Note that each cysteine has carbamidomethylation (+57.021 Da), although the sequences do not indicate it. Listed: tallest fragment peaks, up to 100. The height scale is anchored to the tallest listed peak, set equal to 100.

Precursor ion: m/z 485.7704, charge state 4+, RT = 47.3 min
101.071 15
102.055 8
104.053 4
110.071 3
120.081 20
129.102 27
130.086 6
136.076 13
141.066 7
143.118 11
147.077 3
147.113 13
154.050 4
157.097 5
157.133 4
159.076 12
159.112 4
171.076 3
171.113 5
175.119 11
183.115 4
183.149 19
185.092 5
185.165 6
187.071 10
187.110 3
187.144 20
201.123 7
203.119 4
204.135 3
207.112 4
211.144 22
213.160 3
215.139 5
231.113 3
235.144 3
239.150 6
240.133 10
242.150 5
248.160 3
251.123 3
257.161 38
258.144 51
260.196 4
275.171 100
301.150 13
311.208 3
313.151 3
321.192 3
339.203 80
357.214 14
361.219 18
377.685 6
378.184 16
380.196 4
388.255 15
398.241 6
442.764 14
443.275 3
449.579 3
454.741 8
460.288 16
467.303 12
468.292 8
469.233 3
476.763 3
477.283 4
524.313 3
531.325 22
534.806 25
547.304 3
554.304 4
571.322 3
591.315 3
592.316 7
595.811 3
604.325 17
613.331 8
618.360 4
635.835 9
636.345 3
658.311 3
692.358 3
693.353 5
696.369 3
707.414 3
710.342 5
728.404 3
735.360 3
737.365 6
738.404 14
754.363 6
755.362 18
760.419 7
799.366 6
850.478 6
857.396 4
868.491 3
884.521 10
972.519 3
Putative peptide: EVIRQELKDNPSAVSVR - firm, 99%
Modified residues: none; Calculated mass: 1939.0487 Da; Mass error: +2.0 ppm; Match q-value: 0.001
Interpreted peaks: y1 (175.119) | y3 (361.219) | y4 (460.288) | y5 (531.325) | y6 (618.360) | y15^3 (571.322) | b7 (868.491) | b10^2 (613.331) | y2-17 (257.161) | b7-18 (850.478) | b9-18^2 (547.304) | b10-18^2 (604.325) | b12-18^2 (696.369) | a1 (102.055) | a2 (201.123) | Imm-Q (101.071)

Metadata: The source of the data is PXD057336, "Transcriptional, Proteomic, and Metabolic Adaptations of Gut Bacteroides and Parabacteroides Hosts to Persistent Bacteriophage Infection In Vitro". Pellets and lyophilized supernatants were lysed in SDS/TEAB, reduced with DTT, alkylated with IAA and trypsin-digested on S-Trap columns. 1D nanoLC-MS/MS ran on a 75 cm C18 column with a 140 min gradient on an Orbitrap Exploris 480, top-15 DDA. Enzyme used for proteolysis: trypsin. MS instrument: Orbitrap Exploris 480 | fragmentation: HCD.